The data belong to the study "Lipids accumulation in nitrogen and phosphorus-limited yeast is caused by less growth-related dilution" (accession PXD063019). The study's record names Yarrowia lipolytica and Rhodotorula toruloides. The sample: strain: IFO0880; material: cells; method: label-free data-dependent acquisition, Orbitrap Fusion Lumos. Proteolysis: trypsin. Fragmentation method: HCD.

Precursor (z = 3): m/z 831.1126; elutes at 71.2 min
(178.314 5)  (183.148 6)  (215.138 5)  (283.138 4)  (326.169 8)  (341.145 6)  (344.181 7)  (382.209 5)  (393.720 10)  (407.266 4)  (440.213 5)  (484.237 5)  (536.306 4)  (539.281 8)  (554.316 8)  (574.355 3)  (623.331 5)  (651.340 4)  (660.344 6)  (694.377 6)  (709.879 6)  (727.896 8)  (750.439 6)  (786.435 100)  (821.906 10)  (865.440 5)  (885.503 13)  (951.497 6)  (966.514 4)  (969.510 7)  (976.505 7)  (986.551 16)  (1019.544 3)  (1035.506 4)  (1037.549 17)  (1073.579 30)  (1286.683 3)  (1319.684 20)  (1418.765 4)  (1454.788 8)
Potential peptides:
  EITPLPVSEAPAGGVSTVPDQVVTK (confidence 98%)
Mods: none | Explained intensity: 81% | Backbone bonds with an ion: 12 of 24 | Neutral mass: 2490.316 Da | Residues the ladder does not order: E1-T3, P4-L5, P6-V7, S8-E9, P11-A12, P19-D20, Q21-K25
Assigned peaks: [(786.435, "y7+"), (1073.579, "y10+"), (1319.684, "b14+"), (1037.549, "b10+"), (986.551, "y9+"), (885.503, "y8+"), (393.720, "y7++"), (326.169, "b3-H2O+"), (727.896, "y15++"), (554.316, "b5+"), (1454.788, "y15+"), (539.281, "int(PDQVV)"), (969.510, "y20++"), (344.181, "b3+"), (341.145, "int(PDQ)"), (750.439, "b7+"), (215.138, "a2+"), (484.237, "int(PVSEA)"), (440.213, "int(VPDQ)"), (382.209, "int(PAGGV)"), (966.514, "b9+"), (283.138, "int(PAGG)"), (536.306, "b5-H2O+"), (407.266, "int(PLPV)"), (574.355, "y5+"), (1019.544, "b10-H2O+"), (1286.683, "y13+")]